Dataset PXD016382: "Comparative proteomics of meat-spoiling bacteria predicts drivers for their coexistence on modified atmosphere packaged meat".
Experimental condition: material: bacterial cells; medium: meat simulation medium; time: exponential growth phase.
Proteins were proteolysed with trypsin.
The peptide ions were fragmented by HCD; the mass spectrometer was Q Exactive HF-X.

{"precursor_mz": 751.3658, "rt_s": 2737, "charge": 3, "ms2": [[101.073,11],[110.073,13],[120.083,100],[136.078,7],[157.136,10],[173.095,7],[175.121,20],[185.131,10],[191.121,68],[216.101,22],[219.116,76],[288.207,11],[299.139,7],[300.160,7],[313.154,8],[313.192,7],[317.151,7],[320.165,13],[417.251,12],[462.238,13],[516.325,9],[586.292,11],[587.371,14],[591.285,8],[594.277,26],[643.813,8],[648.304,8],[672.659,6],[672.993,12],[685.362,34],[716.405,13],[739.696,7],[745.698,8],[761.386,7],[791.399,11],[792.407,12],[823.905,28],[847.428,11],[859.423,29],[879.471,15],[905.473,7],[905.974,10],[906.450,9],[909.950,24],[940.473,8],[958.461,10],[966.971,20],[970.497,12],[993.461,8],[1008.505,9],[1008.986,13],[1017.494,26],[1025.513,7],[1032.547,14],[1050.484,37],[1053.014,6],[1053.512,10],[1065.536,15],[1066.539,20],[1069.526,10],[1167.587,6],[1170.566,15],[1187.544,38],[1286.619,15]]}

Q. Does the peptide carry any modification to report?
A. Nope.

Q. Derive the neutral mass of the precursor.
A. Multiplying (m/z − 1.00728) by 3 gives a neutral mass of 2251.076 Da.

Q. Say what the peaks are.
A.
175.121  y1+ +R
462.238  y4+ +SAE
591.285  y5+ +E
791.399  y7+ +SL
993.461  y9+ +SD
1050.484  y10+ +G
1187.544  y11+ +H
594.277  y11++
1286.619  y12+ +V
643.813  y12++
823.905  y15++ +FNV
859.423  y16++ +A
909.950  y17++ +T
966.971  y18++ +N
1017.494  y19++ +T
1053.014  y20++ +A
219.116  b2+ +FA
320.165  b3+ +T
958.461  y18-NH3++
1008.986  y19-NH3++
191.121  a2+
745.698  parent-NH3+++
173.095  int(AT)
216.101  int(TN)
299.139  int(TNT-H2O)
317.151  int(TNT)
110.073  imm. H
120.083  imm. F
1053.512  y20++ M+1

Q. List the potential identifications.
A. FATNTAFNVVHGSDSLESAER
Reliability: 0.99
Further peaks fit a co-eluting peptide: LAQEVQGNEHISALIESEQR [z=3] - b2+ 185.131, b3+ 313.192, y5+ 648.304, y6+ 761.386, y9+ 1032.547